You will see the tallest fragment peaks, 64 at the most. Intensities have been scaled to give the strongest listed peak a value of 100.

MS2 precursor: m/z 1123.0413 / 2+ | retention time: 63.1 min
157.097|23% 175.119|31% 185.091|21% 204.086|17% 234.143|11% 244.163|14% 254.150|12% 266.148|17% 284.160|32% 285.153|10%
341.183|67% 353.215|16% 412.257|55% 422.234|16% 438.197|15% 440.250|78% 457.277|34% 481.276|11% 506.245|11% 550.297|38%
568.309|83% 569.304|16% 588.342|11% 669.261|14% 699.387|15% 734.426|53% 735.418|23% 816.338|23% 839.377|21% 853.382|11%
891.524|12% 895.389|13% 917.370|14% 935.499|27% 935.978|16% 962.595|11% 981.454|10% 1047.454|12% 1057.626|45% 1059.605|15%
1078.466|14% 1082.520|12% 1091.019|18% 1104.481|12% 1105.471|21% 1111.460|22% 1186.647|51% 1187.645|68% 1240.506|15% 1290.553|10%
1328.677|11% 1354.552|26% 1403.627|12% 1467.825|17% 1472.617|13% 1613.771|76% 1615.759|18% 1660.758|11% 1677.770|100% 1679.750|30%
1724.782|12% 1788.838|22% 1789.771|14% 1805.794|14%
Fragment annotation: y2 (234.143), y4 (438.197), y6 (669.261), y7 (816.338), y8 (917.370), y9 (1111.460), y10 (1240.506), y11 (1354.552), y14 (1677.770), y14++ (839.377), y17++ (981.454), b2 (185.091), b3 (284.160), b4 (341.183), b5 (440.250), b6 (568.309), b9 (891.524), b12 (1328.677), y8-CH4SO (853.382), y11-CH4SO (1290.553), y12-CH4SO (1403.627), y14-CH4SO (1613.771), y14-NH3 (1660.758), y15-NH3 (1788.838), b3-H2O (266.148), b5-H2O (422.234), b6-H2O (550.297), a2 (157.097), a5 (412.257), int(PVG) (254.150), int(GVQ) (285.153), int(PVGV) (353.215), int(PVGVQ) (481.276)
Potential peptides:
1. SPVGVQPILNEH[Carbamidomethyl]TFC[Carbamidomethyl]AGM[Oxidation]SK, 90%
Formula: C96H153N27O31S2; Theoretical neutral mass: 2244.0667 Da; Mass error: +0.6 ppm; Share of listed intensity explained: 57%; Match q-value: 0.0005; Protein match: Haptoglobin (HP, P00738); Location: 326-345; Organism: Homo sapiens; Residues the ladder does not order: S1-P2, P7-L9, C15-A16, G17-M18, S19-K20

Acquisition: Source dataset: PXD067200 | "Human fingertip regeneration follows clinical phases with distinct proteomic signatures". Sample organism: Homo sapiens. Human fingertip amputations were treated with a silicone finger cap with a reservoir from which wound fluid was collected at regular intervals during regeneration. Wound fluid proteomes were profiled by gel-based LC-MS/MS to characterize four clinically defined regeneration phases (coagulation, hypergranulation, proliferation, epithelialization). Each wound fluid sample was separated on a gel and cut into several regions that were measured separately. Experimental condition: material: wound fluid; clinical group: fingertip amputation wound; treatment: silicone finger cap. Digestion was done with trypsin. Instrument | Q Exactive HF.